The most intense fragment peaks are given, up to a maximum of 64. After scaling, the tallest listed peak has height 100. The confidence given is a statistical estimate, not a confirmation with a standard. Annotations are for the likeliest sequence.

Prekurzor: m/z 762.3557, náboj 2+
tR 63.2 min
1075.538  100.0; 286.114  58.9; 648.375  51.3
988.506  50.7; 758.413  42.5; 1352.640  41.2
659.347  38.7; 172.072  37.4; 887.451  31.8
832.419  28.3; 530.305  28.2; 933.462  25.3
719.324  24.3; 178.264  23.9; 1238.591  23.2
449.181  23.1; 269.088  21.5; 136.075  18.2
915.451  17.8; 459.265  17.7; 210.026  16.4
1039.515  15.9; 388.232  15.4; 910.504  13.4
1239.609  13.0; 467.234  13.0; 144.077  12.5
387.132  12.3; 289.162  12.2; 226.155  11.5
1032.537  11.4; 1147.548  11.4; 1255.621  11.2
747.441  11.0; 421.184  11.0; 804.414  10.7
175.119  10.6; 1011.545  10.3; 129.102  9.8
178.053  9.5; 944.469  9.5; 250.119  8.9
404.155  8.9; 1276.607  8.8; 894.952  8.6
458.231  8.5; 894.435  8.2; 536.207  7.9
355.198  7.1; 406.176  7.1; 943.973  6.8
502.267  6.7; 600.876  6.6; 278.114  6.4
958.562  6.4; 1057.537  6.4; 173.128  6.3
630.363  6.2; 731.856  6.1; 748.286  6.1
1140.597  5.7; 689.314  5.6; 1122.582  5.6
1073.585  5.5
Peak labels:
mz,ion
1075.538,y_10
286.114,b_2
988.506,y_9
758.413,y_7
1352.640,y_12
659.347,y_6
172.072,b_1
887.451,y_8
530.305,y_5
1238.591,y_11
449.181,b_3
269.088,b_2-NH3
136.075,imm. Y
459.265,y_4
388.232,y_3
144.077,a_1
289.162,y_2
421.184,a_3
175.119,y_1
250.119,int(NY-CO)
536.207,b_4
278.114,int(NY)
1057.537,y_10-H2O
748.286,b_6-H2O
Call: [+43.0058]-QNYSTEVEAAVNR (prob. 90%)
PTMs: carbamylation on the N-terminus
Precursor error: -2.9 ppm
Bonds covered: 12 of 12
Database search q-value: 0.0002
Measured neutral mass: 1522.697 Da
Stretches of unproven order: none

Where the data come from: Sample organism: Mus musculus. Sample conditions: material: liver; time: adult; extract: 80S ribosome (monosome) proteins. Digestion enzyme: trypsin. The spectra come from Orbitrap Fusion Lumos, and fragmentation was by HCD.